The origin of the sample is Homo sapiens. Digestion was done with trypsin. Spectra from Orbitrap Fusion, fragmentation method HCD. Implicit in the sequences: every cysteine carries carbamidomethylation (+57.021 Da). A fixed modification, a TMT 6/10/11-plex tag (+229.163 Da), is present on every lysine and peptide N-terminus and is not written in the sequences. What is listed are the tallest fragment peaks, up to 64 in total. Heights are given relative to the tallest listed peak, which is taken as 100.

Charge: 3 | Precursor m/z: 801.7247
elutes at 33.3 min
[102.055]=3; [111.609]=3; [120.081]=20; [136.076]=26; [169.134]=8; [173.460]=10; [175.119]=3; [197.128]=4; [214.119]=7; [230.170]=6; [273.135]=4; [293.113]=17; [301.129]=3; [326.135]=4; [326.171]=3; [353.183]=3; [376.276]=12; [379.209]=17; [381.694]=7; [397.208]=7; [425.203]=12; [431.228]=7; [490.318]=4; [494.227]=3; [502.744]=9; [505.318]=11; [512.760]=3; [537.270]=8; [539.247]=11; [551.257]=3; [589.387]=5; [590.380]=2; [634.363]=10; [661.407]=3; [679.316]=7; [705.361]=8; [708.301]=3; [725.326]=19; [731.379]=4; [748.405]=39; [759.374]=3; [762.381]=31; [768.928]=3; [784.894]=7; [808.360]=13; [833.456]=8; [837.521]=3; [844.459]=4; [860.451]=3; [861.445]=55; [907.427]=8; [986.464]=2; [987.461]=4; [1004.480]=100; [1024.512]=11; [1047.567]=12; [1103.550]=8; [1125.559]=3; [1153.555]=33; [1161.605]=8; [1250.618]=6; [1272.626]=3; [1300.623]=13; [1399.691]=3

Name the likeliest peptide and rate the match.
FCPAGVYEFVPVEQGDGFR - confident, 99%

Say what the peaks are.
y1 175.119, y3 379.209, y5 551.257, y6 679.316, y7 808.360, y8 907.427, y9 1004.480, y9++ 502.744, y10 1103.550, y11 1250.618, b2 537.270, b4 705.361, b5 762.381, b6 861.445, b7 1024.512, b8 1153.555, b9 1300.623, b10 1399.691, y9-H2O 986.464, y9-NH3 987.461, a6 833.456, a8 1125.559, a9 1272.626, internal VP-CO 169.134, internal VP 197.128, internal YE 293.113, internal PVE 326.171, internal VYEF 539.247, E immonium 102.055, F immonium 120.081, Y immonium 136.076, cleaved tag 230.170

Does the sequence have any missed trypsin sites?
None present.

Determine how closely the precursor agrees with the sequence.
The calculated m/z equals 801.7262; accordingly, the error equals -1.9 ppm.

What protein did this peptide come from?
Electron transfer flavoprotein-ubiquinone oxidoreductase, mitochondrial (ETFDH, Q16134), residues 560 to 578.

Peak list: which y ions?
y1, y3, y5, y6, y7, y8, y9, y10 and y11.